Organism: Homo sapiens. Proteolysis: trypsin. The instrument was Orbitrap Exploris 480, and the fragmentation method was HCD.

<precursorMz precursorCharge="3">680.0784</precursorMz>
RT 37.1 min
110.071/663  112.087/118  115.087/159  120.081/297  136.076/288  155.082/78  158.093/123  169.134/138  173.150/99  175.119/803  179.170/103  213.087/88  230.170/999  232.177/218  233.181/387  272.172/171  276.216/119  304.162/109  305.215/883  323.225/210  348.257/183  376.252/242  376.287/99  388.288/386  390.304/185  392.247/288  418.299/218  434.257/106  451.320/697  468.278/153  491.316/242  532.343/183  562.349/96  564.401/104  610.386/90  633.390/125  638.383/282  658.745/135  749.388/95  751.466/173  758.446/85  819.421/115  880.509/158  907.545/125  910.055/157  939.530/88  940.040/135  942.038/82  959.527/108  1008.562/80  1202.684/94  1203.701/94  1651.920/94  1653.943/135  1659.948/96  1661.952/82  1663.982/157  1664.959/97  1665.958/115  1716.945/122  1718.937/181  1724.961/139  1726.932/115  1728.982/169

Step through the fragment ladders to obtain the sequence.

Charge 3+ and m/z 680.0784 put the neutral mass of the precursor at 2037.213 Da.

b ions: N-terminus first, starting mass one proton (1.007):
b1 392.247: +391.240 = S with the terminal +304.21
b2 491.316: +99.069 = V
b3 638.383: +147.067 = F
b4 751.466: +113.083 = L/I
b5 880.509: +129.043 = E
b6 1008.562: +128.053 = Q
Whole peptide (MH+, less water) minus the last b ion: 1011.65 = a gap (residues unknown)

So far the sequence reads [TMTpro]-SVFLEQ<1011.65>, with masses in place of the unread parts. Mass does not tell L from I, so L stands for either.

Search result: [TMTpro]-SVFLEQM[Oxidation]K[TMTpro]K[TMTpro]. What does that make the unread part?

The gap of 1011.65 is M[Oxidation]K[TMTpro]K[TMTpro], calculated 1011.640.
The whole peptide comes to 2037.211 Da, against 2037.213 measured.

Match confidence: 99%
Peak identities: whole tag at 305.215, y1+ at 451.320, imm F at 120.081, b1+ at 392.247, b3+ at 638.383, b2+ at 491.316, b4+ at 751.466, b5+ at 880.509, prec-CH4SO+++ at 658.745, a3+ at 610.386, b6+ at 1008.562